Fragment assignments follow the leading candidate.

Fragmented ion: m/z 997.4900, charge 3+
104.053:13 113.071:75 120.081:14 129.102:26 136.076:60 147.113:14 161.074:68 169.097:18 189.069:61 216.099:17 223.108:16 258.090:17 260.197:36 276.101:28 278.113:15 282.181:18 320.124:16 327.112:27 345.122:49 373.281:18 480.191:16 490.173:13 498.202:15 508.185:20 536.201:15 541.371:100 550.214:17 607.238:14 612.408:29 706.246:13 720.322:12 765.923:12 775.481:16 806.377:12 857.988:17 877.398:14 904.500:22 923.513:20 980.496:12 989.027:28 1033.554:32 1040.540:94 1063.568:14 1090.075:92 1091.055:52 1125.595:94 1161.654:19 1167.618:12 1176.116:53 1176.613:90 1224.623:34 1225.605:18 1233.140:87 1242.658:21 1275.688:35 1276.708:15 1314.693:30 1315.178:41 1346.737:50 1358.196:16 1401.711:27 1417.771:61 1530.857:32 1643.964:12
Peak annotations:
147.113,y1 +K
260.197,y2 +L
373.281,y3 +I
541.371,y5 +PA
612.408,y6 +A
775.481,y7 +Y
904.500,y8 +E
1033.554,y9 +E
1161.654,y10 +K
1275.688,y11 +N
1346.737,y12 +A
1417.771,y13 +A
1530.857,y14 +L
765.923,y14++
1643.964,y15 +L
857.988,y16++ +A
923.513,y17++ +M
989.027,y18++ +M
1040.540,y19++ +C
1090.075,y20++ +V
1125.595,y21++ +A
1176.116,y22++ +T
1233.140,y23++ +N
1358.196,y25++ +SY
1401.711,y26++ +S
189.069,b2 +GM
276.101,b3 +S
129.102,y1-H2O
1167.618,y22-NH3++
1224.623,y23-NH3++
258.090,b3-H2O
345.122,b4-H2O
508.185,b5-H2O
161.074,a2
169.097,int AP
216.099,int NT
278.113,int YN
282.181,int PAI
104.053,immonium M
136.076,immonium Y
1176.613,y22++ M+1
Best candidate: GMSSYNTAVCMMALLAANKEEYAPAILK
Certainty: firm
Modifications: none | Explained intensity: 76% | Organism: Akkermansia muciniphila

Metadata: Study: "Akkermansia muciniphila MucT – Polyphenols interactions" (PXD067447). Sample source (organism): Akkermansia muciniphila ATCC BAA-835. Experimental condition: strain: MucT (ATCC BAA-835); material: cells; medium: basal medium; treatment: vehicle control; time: 12 h. Digestion enzyme: trypsin. The instrument was Orbitrap Exploris 480, and the fragmentation method was HCD.